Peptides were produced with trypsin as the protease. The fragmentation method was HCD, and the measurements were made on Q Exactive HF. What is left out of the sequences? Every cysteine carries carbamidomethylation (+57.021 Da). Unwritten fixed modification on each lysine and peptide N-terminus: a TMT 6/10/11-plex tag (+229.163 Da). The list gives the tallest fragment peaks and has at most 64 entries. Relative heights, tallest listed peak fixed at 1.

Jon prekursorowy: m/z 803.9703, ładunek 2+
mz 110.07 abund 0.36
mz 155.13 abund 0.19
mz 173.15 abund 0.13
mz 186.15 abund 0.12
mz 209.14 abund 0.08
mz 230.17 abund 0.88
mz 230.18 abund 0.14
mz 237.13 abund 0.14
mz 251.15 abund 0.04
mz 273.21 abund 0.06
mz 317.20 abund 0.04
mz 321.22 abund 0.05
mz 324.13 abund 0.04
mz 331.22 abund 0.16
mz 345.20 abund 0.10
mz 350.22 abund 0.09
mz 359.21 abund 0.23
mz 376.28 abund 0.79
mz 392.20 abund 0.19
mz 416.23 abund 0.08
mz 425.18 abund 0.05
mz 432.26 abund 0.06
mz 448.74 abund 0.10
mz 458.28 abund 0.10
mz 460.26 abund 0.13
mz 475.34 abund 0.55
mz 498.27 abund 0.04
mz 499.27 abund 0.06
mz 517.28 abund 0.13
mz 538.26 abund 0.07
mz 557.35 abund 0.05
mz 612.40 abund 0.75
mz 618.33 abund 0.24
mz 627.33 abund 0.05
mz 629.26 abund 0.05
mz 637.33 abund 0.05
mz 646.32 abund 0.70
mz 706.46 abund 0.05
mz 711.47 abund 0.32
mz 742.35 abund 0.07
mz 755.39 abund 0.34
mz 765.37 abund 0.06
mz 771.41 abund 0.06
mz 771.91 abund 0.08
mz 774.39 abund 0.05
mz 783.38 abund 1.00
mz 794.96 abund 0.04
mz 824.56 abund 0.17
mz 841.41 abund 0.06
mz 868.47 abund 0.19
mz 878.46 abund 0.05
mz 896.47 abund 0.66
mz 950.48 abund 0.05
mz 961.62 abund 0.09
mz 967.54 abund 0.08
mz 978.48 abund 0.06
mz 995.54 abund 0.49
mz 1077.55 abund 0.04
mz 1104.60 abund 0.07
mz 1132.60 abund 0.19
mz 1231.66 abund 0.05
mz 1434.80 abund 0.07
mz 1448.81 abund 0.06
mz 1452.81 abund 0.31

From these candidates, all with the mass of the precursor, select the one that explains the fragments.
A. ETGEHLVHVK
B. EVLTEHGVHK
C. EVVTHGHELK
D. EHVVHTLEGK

A (ETGEHLVHVK). Matched fragment ions of the b and y series: 18 for A, 7 for B, 5 for C and 4 for D.

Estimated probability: 99%
Ions assigned: immonium H = 110.07; int VH-CO = 209.14; whole tag = 230.17; int VH = 237.13; int HL = 251.15; int GEH = 324.13; a1 = 331.22; int HLV = 350.22; b1 = 359.21; y1 = 376.28; b5++ = 392.20; int TGEH = 425.18; a2 = 432.26; b6++ = 448.74; b2 = 460.26; y2 = 475.34; b7++ = 498.27; b3-H2O = 499.27; b3 = 517.28; y3 = 612.40; a4 = 618.33; b4 = 646.32; y4 = 711.47; a5 = 755.39; b5-H2O = 765.37; b5 = 783.38; prec-H2O++ = 794.96; y5 = 824.56; a6 = 868.47; b6-H2O = 878.46; b6 = 896.47; y6 = 961.62; a7 = 967.54; b7 = 995.54; a8 = 1104.60; b8 = 1132.60; b9 = 1231.66